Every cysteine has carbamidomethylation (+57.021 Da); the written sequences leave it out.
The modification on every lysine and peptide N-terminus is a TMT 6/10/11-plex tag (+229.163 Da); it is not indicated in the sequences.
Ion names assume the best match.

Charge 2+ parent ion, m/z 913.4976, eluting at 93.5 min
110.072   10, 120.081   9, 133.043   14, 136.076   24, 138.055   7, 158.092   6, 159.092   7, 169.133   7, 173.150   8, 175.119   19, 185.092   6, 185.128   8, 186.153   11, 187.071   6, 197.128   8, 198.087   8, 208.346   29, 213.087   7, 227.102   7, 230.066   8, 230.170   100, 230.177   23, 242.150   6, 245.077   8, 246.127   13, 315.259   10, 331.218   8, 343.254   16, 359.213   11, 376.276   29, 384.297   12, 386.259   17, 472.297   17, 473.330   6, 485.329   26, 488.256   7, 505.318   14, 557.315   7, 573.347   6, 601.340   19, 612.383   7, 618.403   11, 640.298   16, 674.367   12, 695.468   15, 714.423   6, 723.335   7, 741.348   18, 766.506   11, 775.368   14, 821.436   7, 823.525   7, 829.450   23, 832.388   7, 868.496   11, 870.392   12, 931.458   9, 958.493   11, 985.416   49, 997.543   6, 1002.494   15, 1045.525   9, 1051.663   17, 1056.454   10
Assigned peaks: y1+ = 376.276 | y2+ = 505.318 | y3+ = 618.403 | y5+ = 868.496 | y6+ = 997.543 | b1+ = 343.254 | b2+ = 472.297 | b3+ = 601.340 | b4+ = 714.423 | b5+ = 829.450 | b6+ = 958.493 | b7+ = 1045.525 | a1+ = 315.259 | a3+ = 573.347 | immonium Y = 136.076 | tag ion = 230.170
Sequence: LEELDESYIEK (prob. 99%)
PTMs: only the fixed ones
Matched intensity: 36%
Cleavages seen: 10 of 10
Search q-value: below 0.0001
Observed mass: 1824.981 Da
Residues whose order the peaks leave open: none

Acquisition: Source species: Homo sapiens. Experimental condition: run type: fraction series; material: cells; fraction: 2. Digestion enzyme: trypsin. Data were collected with HCD fragmentation on Q Exactive HF.